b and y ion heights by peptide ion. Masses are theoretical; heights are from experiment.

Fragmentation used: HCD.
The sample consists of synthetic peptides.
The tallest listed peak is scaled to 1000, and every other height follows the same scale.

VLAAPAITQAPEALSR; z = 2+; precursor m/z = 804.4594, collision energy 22
<peaks>
pic 213.160 intensité 80 (b2)
pic 262.151 intensité 40 (y2)
pic 284.197 intensité 270 (b3)
pic 355.234 intensité 330 (b4)
pic 375.235 intensité 20 (y3)
pic 446.272 intensité 10 (y4)
pic 452.287 intensité 20 (b5)
pic 523.324 intensité 60 (b6)
pic 627.346 intensité 1000 (y12²⁺)
pic 636.408 intensité 150 (b7)
pic 662.865 intensité 250 (y13²⁺)
pic 672.367 intensité 200 (y6)
pic 698.383 intensité 100 (y14²⁺)
pic 737.456 intensité 30 (b8)
pic 743.405 intensité 140 (y7)
pic 754.925 intensité 20 (y15²⁺)
pic 865.514 intensité 50 (b9)
pic 871.463 intensité 80 (y8)
pic 936.551 intensité 80 (b10)
pic 972.511 intensité 240 (y9)
pic 1085.595 intensité 50 (y10)
pic 1156.632 intensité 30 (y11)
pic 1253.685 intensité 530 (y12)
pic 1324.722 intensité 20 (y13)
pic 1346.768 intensité 10 (b14)
pic 1395.759 intensité 40 (y14)
</peaks>

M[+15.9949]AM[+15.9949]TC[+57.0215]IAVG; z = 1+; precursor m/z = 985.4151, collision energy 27
<peaks>
pic 219.080 intensité 250 (b2)
pic 366.115 intensité 660 (b3)
pic 467.163 intensité 550 (b4)
pic 627.194 intensité 500 (b5)
pic 740.278 intensité 600 (b6)
pic 811.315 intensité 1000 (b7)
pic 910.383 intensité 530 (b8)
</peaks>

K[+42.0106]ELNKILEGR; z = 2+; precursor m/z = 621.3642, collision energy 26
<peaks>
pic 175.119 intensité 100 (y1)
pic 232.140 intensité 880 (y2)
pic 300.155 intensité 830 (b2)
pic 361.183 intensité 280 (y3)
pic 413.239 intensité 270 (b3)
pic 471.790 intensité 270 (y8²⁺)
pic 474.267 intensité 580 (y4)
pic 536.311 intensité 200 (y9²⁺)
pic 587.351 intensité 730 (y5)
pic 715.446 intensité 330 (y6)
pic 768.461 intensité 370 (b6)
pic 829.489 intensité 670 (y7)
pic 881.545 intensité 110 (b7)
pic 942.573 intensité 1000 (y8)
pic 1010.588 intensité 510 (b8)
pic 1067.609 intensité 90 (b9)
</peaks>